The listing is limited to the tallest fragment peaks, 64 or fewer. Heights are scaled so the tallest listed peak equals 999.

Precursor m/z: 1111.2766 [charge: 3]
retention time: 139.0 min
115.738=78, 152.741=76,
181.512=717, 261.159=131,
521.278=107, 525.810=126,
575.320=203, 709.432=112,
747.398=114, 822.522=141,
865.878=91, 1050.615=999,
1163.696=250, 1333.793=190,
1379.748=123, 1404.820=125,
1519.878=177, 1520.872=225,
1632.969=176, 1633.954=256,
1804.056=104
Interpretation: FLSNITAGNQQQVQAVIDAGLIPMIIHQLAK
Confidence in the match: probable
Elemental formula: C149H247N41O43S; Calculated mass: 3330.8122 Da; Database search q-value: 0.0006; From protein: Importin subunit alpha-4 (KPNA3, O00505); Position in protein: 349-379; Taxon: Homo sapiens; Precursor neutral mass: 3330.808 Da; Termini: one end was not made by the enzyme; Residues the ladder does not order: F1-L2, S3-I5, T6-A7, G8-V16, G20-L21, P23-M24, I26-K31
Peak labels: 709.432 = y6 | 822.522 = y7 | 1050.615 = y9 | 525.810 = y9++ | 1163.696 = y10 | 1333.793 = y12 | 1404.820 = y13 | 1519.878 = y14 | 1632.969 = y15 | 261.159 = b2 | 575.320 = b5 | 747.398 = b7 | 1520.872 = y14 M+1

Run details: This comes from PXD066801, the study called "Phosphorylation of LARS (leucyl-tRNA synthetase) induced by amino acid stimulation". Sample origin: Homo sapiens. Sample conditions: strain: HEK293T; material: cells; genotype: overexpression of FLAG-tagged LARS; extract: anti-FLAG affinity purification, in-gel digest of LARS band. Proteins were digested with trypsin. The mass spectrometer was Orbitrap Eclipse.